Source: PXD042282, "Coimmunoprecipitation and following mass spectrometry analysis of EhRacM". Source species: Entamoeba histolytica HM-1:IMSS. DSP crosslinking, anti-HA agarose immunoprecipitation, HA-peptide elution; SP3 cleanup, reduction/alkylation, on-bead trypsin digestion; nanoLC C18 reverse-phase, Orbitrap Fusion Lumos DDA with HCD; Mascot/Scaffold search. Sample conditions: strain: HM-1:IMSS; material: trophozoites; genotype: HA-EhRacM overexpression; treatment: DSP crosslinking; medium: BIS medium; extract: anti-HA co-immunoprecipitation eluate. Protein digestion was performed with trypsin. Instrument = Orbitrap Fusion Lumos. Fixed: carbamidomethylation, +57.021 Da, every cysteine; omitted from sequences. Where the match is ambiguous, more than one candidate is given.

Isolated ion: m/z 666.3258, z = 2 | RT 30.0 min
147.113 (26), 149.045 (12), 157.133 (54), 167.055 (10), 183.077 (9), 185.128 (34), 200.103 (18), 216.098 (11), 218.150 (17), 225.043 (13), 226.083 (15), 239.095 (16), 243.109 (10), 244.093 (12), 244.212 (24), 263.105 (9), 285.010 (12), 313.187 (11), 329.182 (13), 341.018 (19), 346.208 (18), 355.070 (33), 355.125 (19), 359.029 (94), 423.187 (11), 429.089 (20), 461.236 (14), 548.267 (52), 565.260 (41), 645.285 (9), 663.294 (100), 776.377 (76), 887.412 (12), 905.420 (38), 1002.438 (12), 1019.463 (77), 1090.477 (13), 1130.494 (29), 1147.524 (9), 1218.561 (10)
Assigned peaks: 147.113 y1 +K; 218.150 y2 +A; 346.208 y3 +Q; 461.236 y4 +D; 548.267 y5 +S; 663.294 y6 +D; 776.377 y7 +I; 905.420 y8 +E; 1019.463 y9 +N; 1147.524 y10 +Q; 1218.561 y11 +A; 185.128 b2 +LA; 313.187 b3 +Q; 329.182 y3-NH3; 645.285 y6-H2O; 887.412 y8-H2O; 1002.438 y9-NH3; 1130.494 y10-NH3; 565.260 y10-H2O^2; 157.133 a2; 200.103 internal-AQ; 216.098 internal-NE-CO; 226.083 internal-NE-H2O; 243.109 internal-QN; 244.093 internal-NE
Proposed peptide: LAQNEIDSDQAK
Reliability: near certain, 99%
Lower-ranked matches: none in contention
Chemical formula: C54H90N16O23 | Theoretical neutral mass: 1330.6365 Da | Error: +0.4 ppm | Matched intensity: 70% | Backbone bonds with an ion: 11 of 11 | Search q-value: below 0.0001 | From protein: Uncharacterized protein (EHI_104580, C4LZ67) | Protein's organism: Entamoeba histolytica | Order taken from the database: none